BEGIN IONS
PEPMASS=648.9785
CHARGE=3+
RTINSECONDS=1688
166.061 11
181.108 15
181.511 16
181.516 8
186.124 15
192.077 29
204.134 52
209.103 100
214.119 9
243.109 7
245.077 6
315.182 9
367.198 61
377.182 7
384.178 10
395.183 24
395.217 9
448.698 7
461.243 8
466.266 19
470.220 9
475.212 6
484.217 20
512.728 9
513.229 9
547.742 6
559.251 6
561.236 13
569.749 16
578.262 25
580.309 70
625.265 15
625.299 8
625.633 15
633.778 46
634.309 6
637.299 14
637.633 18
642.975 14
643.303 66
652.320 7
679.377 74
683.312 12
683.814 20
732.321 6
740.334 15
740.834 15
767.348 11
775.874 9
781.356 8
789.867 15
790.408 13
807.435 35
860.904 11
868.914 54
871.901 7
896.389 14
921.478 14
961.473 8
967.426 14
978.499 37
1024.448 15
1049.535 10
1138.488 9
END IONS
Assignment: AHWKEDEAGNQVNVYGK
Assignment confidence: secure, 99%
Not ruled out: none found
PTMs: none
Calculated mass: 1943.9126 Da
Share of listed intensity explained: 86%
Bonds covered: 14 of 16
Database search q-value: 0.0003
Taxon: Chlamydomonas reinhardtii
Neutral mass: 1943.914 Da
Order not shown by the fragments: K4-E5, G16-K17
Fragment matches:
- 181.108: a2
- 186.124: y2-H2O
- 204.134: y2
- 209.103: b2
- 214.119: int. VN
- 243.109: int. NQ
- 245.077: int. ED
- 315.182: int. WK
- 367.198: y3
- 377.182: int. NVY
- 384.178: b6^2+
- 395.183: b3
- 448.698: b7^2+
- 461.243: y8^2+
- 466.266: y4
- 475.212: b8-H2O^2+
- 484.217: b8^2+
- 512.728: b9^2+
- 513.229: b9^2+ isotope
- 559.251: int. WKED
- 561.236: b10-NH3^2+
- 569.749: b10^2+
- 580.309: y5
- 625.265: b11-NH3^2+
- 625.299: y16^3+
- 625.633: y16^3+ isotope
- 633.778: b11^2+
- 634.309: b5-H2O
- 642.975: precursor-H2O^3+
- 643.303: precursor-NH3^3+
- 652.320: b5
- 679.377: y6
- 683.312: b12^2+
- 683.814: b12^2+ isotope
- 740.334: b13^2+
- 740.834: b13^2+ isotope
- 767.348: b6
- 775.874: y14^2+
- 781.356: b14-NH3^2+
- 789.867: b14^2+
- 790.408: y7-NH3
- 807.435: y7
- 868.914: y15^2+
- 896.389: b7
- 921.478: y8
- 961.473: y9-NH3
- 967.426: b8
- 978.499: y9
- 1024.448: b9
- 1049.535: y10
- 1138.488: b10

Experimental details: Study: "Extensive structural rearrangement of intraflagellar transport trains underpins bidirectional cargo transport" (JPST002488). Organism(s): Chlamydomonas reinhardtii. Sample details: strain: CC-4422 (dhc1b-3, mt+); genotype: dhc1b-3 temperature-sensitive dynein-2 heavy chain mutant; material: cilia; treatment: 34 °C for 10 hours, in situ DSSO cross-linking; medium: Tris-acetate-phosphate (TAP); extract: DSSO cross-linked peptides, size exclusion chromatography fraction; fraction: SEC B12. The enzyme used for digestion was trypsin. Instrument for these spectra: Orbitrap Eclipse.